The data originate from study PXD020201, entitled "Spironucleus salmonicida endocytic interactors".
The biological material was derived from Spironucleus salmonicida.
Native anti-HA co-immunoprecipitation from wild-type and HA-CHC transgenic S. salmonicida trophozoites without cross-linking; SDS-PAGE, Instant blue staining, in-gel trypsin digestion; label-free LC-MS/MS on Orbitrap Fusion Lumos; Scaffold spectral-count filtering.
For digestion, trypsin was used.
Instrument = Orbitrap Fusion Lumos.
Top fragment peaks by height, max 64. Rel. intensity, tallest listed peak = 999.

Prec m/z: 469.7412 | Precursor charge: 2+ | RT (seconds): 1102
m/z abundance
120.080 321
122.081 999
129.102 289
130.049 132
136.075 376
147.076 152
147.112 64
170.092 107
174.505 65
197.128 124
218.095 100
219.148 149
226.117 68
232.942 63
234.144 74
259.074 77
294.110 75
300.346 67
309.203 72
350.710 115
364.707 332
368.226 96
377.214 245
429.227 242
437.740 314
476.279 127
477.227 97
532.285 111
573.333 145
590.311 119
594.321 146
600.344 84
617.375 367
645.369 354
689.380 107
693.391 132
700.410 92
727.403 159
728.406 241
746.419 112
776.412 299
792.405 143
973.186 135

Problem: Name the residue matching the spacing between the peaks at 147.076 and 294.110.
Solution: The separation is 147.034, consistent with methionine (M) with oxidation at residue mass 147.035.

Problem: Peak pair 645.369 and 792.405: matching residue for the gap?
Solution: The residue mass of methionine (M) with oxidation is 147.035, which matches the gap of 147.036.

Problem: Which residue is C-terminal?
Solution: The residue is glutamine (Q).

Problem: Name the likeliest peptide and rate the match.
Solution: FVRELM(+15.99)Q
Probability correct: 0.95

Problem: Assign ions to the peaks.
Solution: 120.080 (Imm-F); 130.049 (y1-NH3); 147.076 (y1); 219.148 (a2); 294.110 (y2); 437.740 (parent-CH4SO 2+); 532.285 (b4); 617.375 (a5); 645.369 (b5); 727.403 (y6-CH4SO); 728.406 (b6-CH4SO); 792.405 (b6)

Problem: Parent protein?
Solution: E3 ubiquitin-protein ligase (SS50377_22872, A0A9P8LVU0), residues 1523 to 1529; number of other genes with the same peptide: 1.

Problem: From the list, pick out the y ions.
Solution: y1 and y2.

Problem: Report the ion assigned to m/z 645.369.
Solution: m/z 645.369 is assigned as b5, that is, the first 5 residues (FVREL), charge 1+.